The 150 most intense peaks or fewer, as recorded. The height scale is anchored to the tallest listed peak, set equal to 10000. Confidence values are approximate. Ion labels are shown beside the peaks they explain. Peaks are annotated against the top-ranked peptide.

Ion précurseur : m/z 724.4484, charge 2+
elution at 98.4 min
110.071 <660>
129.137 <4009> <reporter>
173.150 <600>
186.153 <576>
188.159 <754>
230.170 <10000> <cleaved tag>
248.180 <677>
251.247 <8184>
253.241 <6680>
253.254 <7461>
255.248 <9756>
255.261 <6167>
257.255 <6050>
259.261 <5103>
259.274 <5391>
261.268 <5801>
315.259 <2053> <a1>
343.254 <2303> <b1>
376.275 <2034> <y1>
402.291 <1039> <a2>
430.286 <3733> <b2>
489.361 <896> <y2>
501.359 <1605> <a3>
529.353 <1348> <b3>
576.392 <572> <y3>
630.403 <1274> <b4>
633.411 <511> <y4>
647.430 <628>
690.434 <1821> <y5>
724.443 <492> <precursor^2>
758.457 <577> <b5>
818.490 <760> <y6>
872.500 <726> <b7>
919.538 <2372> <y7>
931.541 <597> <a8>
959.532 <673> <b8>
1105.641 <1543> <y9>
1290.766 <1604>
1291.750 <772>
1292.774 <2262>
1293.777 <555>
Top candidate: (tmt)-LSVTQGGSLK(tmt) [99%]
Formula: C58[13C]8H116N14[15N]2O19
Monoisotopic mass: 1446.8812 Da
Cleavages seen: 9 of 9
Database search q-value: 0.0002
Precursor neutral mass: 1446.882 Da

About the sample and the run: Organism: Mytilus galloprovincialis. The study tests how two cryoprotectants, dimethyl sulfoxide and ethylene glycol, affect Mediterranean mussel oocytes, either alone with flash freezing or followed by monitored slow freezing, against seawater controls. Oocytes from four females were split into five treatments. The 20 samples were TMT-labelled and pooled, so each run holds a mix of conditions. Sample details: material: oocytes; multiplexed conditions: seawater control, DMSO 1.5 M, ethylene glycol 1.5 M, each cryoprotectant with flash freezing or monitored slow freezing; fraction: 7. enzyme=trypsin. Which instrument? LTQ Orbitrap Elite.